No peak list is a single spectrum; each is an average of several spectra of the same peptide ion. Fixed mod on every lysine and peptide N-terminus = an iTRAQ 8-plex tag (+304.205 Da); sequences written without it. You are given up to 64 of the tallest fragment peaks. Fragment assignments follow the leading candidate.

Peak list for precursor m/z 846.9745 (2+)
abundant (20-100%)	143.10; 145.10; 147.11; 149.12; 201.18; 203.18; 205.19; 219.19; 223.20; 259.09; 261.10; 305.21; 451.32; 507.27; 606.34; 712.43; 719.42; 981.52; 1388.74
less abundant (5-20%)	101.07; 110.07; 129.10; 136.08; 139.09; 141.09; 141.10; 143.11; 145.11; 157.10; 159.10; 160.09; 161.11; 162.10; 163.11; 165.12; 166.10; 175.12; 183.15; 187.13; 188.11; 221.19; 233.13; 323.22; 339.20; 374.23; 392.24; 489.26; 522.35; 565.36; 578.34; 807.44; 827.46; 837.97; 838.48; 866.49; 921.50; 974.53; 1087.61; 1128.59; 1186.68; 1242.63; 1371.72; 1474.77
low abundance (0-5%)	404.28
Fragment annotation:
y1	451.32
y2	565.36
y3	712.43
y4	827.46
y5	974.53
y6	1087.61
y7	1186.68
b1	392.24
b2	507.27
b3	606.34
b4	719.42
b5	866.49
b6	981.52
b7	1128.59
b8	1242.63
b2-H2O	489.26
a3	578.34
precursor-H2O++	837.97
tag ion	305.21
Peptide call: SDVLFN(deam)FNK
Chance of being right: 0.99
Modifications: deamidation on N6; Molecular formula: C64[13C]14H121N17[15N]2O22; Theoretical neutral mass: 1691.9344 Da; Backbone bonds with an ion: 8 of 8; Protein: Outer membrane protein A (ompA, P0A910); Protein positions: 219-227; Taxon: Escherichia coli; Stretches of unproven order: none

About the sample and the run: organism=Escherichia coli. Fragment ions were generated by HCD.